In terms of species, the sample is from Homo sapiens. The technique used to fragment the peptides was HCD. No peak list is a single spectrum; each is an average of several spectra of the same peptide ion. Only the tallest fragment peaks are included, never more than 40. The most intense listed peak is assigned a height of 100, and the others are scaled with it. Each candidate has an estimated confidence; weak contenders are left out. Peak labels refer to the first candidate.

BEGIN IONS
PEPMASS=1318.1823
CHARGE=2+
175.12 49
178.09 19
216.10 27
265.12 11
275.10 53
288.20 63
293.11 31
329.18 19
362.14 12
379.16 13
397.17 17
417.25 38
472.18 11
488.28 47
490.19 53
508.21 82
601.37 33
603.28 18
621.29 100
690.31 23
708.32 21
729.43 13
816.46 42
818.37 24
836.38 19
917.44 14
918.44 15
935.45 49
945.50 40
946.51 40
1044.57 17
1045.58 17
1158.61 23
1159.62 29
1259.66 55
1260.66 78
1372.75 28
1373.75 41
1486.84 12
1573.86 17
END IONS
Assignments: 621.29: b5, 508.21: b4, 1260.66: y11 isotope, 288.20: y2, 1259.66: y11, 490.19: b4-H2O, 275.10: b2-H2O, 175.12: y1, 935.45: b8, 488.28: y4, 816.46: y7, 1373.75: y12 isotope, 946.51: y8 isotope, 945.50: y8, 417.25: y3, 601.37: y5, 293.11: b2, 1159.62: y10 isotope, 1372.75: y12, 216.10: int. SQ, 818.37: b7-H2O, 1158.61: y10, 690.31: b6-H2O, 708.32: b6, 178.09: a1, 836.38: b7, 329.18: int. SQL, 603.28: b5-H2O, 1045.58: y9 isotope, 1044.57: y9, 918.44: b8-H2O isotope, 917.44: b8-H2O, 729.43: y6, 362.14: b3-H2O, 265.12: a2
Candidate peptides:
1. [Acetyl]-YSSQLSQVQSLITNVESQLAEIR [99%]
PTMs: acetylation on the N-terminus
Chemical formula: C113H187N31O41
Matched intensity: 95%